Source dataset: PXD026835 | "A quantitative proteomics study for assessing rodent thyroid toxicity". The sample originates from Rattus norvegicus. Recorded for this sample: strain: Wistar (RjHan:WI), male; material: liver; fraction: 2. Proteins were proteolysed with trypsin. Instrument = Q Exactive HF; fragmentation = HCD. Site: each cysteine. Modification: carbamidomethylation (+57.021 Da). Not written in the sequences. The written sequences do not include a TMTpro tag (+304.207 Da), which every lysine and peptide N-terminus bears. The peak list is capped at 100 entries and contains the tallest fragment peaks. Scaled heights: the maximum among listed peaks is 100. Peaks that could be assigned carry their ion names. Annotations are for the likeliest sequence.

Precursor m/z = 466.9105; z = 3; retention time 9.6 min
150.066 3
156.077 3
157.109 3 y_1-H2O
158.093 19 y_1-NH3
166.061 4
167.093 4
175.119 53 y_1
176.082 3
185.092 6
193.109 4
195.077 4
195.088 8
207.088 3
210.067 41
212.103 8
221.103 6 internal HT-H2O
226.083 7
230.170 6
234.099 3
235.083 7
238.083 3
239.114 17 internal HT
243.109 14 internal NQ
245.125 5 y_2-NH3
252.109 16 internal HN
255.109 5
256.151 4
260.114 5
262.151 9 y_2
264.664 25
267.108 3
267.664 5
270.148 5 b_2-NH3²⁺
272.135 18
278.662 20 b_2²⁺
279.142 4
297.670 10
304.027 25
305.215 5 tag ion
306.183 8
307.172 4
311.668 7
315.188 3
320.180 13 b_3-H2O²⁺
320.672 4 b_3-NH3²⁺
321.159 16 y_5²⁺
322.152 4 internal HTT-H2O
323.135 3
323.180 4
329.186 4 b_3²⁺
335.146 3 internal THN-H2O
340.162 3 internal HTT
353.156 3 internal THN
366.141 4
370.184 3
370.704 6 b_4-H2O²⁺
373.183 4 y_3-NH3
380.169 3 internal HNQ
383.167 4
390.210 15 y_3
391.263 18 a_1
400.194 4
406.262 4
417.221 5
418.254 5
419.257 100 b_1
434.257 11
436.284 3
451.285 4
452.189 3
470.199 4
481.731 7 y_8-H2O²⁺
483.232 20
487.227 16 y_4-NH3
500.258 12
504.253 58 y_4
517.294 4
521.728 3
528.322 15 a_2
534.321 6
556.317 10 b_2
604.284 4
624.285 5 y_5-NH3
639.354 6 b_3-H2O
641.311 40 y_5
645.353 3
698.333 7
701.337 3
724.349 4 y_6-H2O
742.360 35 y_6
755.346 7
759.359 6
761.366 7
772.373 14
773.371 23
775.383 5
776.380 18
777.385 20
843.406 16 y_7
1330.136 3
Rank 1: NHTTHNQSR
Certainty: 99%
Modified residues: only the fixed ones; Chemical formula: C50[13C]7H92N20[15N]2O19; Calculated monoisotopic mass: 1397.7085 Da; Observed mass: 1397.710 Da; Order not fixed by the main ion series: none